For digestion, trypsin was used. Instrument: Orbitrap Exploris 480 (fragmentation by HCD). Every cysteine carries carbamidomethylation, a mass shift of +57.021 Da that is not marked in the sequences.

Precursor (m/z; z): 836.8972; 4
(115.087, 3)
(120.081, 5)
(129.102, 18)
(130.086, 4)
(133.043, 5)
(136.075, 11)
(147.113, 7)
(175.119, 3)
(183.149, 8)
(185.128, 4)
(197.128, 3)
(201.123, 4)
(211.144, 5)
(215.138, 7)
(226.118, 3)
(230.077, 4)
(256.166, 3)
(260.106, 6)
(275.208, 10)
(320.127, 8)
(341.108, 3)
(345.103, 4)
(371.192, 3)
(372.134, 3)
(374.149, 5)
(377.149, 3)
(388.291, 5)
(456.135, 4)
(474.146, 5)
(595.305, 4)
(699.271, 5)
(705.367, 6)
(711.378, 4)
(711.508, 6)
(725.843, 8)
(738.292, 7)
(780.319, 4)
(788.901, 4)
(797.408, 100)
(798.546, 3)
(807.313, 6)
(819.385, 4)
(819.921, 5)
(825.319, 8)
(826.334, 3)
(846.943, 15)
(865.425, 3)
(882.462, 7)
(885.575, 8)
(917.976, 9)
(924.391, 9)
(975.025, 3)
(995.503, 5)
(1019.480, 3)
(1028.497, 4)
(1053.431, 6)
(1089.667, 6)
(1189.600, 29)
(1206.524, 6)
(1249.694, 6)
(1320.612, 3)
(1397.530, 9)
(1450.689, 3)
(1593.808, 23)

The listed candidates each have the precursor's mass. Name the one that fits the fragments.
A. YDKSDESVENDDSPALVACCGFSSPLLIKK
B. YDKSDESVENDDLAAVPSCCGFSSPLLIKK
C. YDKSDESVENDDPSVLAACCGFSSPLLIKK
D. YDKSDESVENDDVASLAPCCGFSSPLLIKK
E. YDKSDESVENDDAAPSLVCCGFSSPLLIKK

B, peptide YDKSDESVENDDLAAVPSCCGFSSPLLIKK.

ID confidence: 99%
Annotated peaks: 120.081 F immonium | 129.102 y1-H2O | 130.086 y1-NH3 | 133.043 C(cam) immonium | 136.075 Y immonium | 147.113 y1 | 183.149 int PL-CO | 185.128 int LA | 197.128 int VP | 211.144 int PL | 230.077 int ND | 256.166 int LAA | 275.208 y2 | 345.103 int NDD | 371.192 int DLAA | 388.291 y3 | 474.146 int ENDD | 699.271 b12^2 | 705.367 y12^2 | 711.508 y6 | 738.292 b6 | 788.901 y14-NH3^2 | 797.408 y14^2 | 798.546 y7 | 807.313 b7-H2O | 825.319 b7 | 846.943 y15^2 | 882.462 y16^2 | 885.575 y8 | 917.976 y17^2 | 924.391 b8 | 1053.431 b9 | 1089.667 y10 | 1249.694 y11 | 1397.530 b12 | 1593.808 y14